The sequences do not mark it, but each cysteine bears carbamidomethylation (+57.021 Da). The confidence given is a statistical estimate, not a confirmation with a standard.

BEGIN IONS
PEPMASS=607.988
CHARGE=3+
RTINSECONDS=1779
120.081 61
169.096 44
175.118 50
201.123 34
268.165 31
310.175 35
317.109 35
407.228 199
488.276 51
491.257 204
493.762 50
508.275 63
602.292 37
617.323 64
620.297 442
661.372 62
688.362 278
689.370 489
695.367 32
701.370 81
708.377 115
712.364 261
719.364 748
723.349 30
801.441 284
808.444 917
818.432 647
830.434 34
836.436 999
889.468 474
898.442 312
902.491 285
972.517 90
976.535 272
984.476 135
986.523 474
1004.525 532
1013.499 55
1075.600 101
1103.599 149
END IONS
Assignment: FRGAISGFPAVVETSQR
Conf.: 99%
Other candidates: none close
Elemental formula: C81H128N24O24
Theoretical neutral mass: 1820.9533 Da
Explained intensity: 74%
Bond coverage: 8 of 16
Peak annotations: y1 at 175.118 | y4 at 491.257 | y5 at 620.297 | y6 at 719.364 | y7 at 818.432 | y8 at 889.468 | y9 at 986.523 | y9(2+) at 493.762 | b7 at 689.370 | b8 at 836.436 | b10 at 1004.525 | b11 at 1103.599 | y5-18 at 602.292 | a7 at 661.372 | a8 at 808.444 | a10 at 976.535 | a11 at 1075.600 | internal PA at 169.096 | internal IS at 201.123 | internal PAV at 268.165 | F immonium at 120.081
Likely co-fragmented peptide: DPTTLAEAIER (2+, m/z 608.31): y5 at 617.323 | y6 at 688.362 | y7 at 801.441 | y8 at 902.491

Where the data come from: Sample organism: Polytomella sp. SAG 198.80. Digest: trypsin. Spectra were acquired on Q Exactive HF.